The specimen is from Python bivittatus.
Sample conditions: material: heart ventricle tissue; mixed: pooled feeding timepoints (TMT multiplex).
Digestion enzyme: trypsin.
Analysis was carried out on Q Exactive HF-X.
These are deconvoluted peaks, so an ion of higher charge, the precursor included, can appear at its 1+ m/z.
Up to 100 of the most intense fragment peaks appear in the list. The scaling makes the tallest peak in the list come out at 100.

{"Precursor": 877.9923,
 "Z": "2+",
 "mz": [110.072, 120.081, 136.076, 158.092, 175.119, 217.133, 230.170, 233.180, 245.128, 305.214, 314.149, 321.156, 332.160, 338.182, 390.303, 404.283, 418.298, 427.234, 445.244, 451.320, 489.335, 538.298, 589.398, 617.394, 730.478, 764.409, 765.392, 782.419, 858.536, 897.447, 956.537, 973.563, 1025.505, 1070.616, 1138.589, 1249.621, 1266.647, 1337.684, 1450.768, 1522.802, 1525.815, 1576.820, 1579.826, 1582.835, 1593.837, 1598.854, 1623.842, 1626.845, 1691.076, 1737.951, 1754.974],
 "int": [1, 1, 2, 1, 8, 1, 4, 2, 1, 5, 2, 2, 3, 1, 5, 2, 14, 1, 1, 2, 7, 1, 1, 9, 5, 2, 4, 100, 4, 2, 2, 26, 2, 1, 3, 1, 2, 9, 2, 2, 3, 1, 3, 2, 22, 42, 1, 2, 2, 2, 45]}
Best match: [TMTpro]-LAQLQDPFSLYR (high)
Modified residues: a TMTpro tag on the N-terminus; Chemical formula: C75[13C]7H128N18[15N]2O22; Monoisotopic mass: 1753.9688 Da; Mass error: +0.7 ppm; Intensity explained: 74%; Cleavages seen: 10 of 11; Species: Python bivittatus
Fragment assignments: 120.08 [Imm-F]; 136.08 [Imm-Y]; 158.09 [y1-NH3]; 175.12 [y1]; 217.13 [internal PF-CO]; 245.13 [internal PF]; 305.21 [whole tag]; 314.15 [internal PFS-H2O]; 321.16 [y2-NH3]; 332.16 [internal PFS]; 338.18 [y2]; 390.30 [a1]; 418.30 [b1]; 445.24 [internal PFSL]; 489.34 [b2]; 538.30 [y4]; 589.40 [a3]; 617.39 [b3]; 730.48 [b4]; 764.41 [y6-H2O]; 765.39 [y6-NH3]; 782.42 [y6]; 858.54 [b5]; 897.45 [y7]; 956.54 [b6-NH3]; 973.56 [b6]; 1025.51 [y8]; 1070.62 [b7]; 1138.59 [y9]; 1249.62 [y10-NH3]; 1266.65 [y10]; 1337.68 [y11]; 1754.97 [precursor]